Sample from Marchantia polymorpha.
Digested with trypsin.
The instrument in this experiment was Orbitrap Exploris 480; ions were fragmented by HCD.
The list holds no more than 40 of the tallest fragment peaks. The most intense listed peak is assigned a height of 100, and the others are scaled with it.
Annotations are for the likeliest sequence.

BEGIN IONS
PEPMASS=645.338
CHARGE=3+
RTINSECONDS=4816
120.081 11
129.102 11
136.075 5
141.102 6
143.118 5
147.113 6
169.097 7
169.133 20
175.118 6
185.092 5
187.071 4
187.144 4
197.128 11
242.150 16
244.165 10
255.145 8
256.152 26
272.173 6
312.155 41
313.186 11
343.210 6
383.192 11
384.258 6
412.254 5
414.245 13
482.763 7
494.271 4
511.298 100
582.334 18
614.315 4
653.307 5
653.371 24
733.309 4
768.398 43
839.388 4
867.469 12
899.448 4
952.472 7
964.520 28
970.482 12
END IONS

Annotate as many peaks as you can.
y1+ (175.118), y2+ (272.173), y3+ (343.210), y4+ (414.245), y5+ (511.298), y5++ (256.152), y6+ (582.334), y7+ (653.371), y8+ (768.398), y9+ (867.469), y10+ (964.520), y10++ (482.763), b3+ (242.150), b4+ (313.186), b5+ (412.254), b7+ (614.315), b10+ (899.448), b11+ (970.482), y2-NH3+ (255.145), y5-NH3+ (494.271), b11-H2O+ (952.472), a5+ (384.258), internal AP-CO (141.102), internal AP (169.097), internal PV-CO (169.133), internal DA (187.071), internal PV (197.128), internal PVD (312.155), internal APVD (383.192)

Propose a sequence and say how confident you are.
1) AGIAVDSIDGAPVDAAPAAPR (almost certain, 99%)

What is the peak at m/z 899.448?
You are looking at b10+ at m/z 899.448, which corresponds to the first 10 residues (AGIAVDSIDG), charge 1+.

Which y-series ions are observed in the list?
y1, y2, y3, y4, y5, y6, y7, y8, y9 and y10.